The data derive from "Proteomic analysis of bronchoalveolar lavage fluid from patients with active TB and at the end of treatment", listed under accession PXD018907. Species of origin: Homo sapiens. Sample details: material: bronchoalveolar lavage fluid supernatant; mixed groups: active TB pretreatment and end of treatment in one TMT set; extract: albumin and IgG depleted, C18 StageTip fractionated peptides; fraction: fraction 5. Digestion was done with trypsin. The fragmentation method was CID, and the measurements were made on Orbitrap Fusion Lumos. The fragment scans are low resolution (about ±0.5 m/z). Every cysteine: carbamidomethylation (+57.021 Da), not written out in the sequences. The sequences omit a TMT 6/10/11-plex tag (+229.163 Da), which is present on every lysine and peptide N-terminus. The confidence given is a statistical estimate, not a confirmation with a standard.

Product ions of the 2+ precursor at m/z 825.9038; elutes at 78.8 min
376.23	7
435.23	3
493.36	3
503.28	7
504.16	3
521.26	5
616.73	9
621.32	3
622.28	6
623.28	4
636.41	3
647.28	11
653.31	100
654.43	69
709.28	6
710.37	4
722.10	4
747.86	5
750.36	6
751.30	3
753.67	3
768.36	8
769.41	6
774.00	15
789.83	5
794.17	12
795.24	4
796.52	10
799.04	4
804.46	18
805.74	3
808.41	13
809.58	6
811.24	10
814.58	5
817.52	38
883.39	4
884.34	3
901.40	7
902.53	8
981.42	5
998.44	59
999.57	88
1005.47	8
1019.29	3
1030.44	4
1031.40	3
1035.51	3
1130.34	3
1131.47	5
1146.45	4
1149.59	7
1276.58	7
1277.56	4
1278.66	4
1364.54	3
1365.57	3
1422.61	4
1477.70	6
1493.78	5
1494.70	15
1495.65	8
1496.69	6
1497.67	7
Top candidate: GSFTSSSN[Deamidated]FMSIR [99%]
Modifications: deamidation on N8 | Monoisotopic mass: 1649.7922 Da | Bonds covered: 8 of 12 | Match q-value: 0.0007 | Protein match: Scavenger receptor cysteine-rich domain-containing protein DMBT1 (DMBT1, Q9UGM3) | Residues: 2086-2098 | Observed mass: 1649.793 Da
Peaks accounted for:
* 653.31 = y(5)
* 998.44 = b(8)
* 796.52 = b(6)
* 503.28 = b(3)-H2O
* 1276.58 = b(10)
* 750.36 = y(6)-H2O
* 709.28 = b(5)
* 622.28 = b(4)
* 521.26 = b(3)
* 981.42 = b(8)-NH3
* 883.39 = b(7)
* 710.37 = b(5) 13C
* 504.16 = b(3)-H2O 13C
* 1365.57 = y(12) 13C
* 1364.54 = y(12)
* 493.36 = a(3)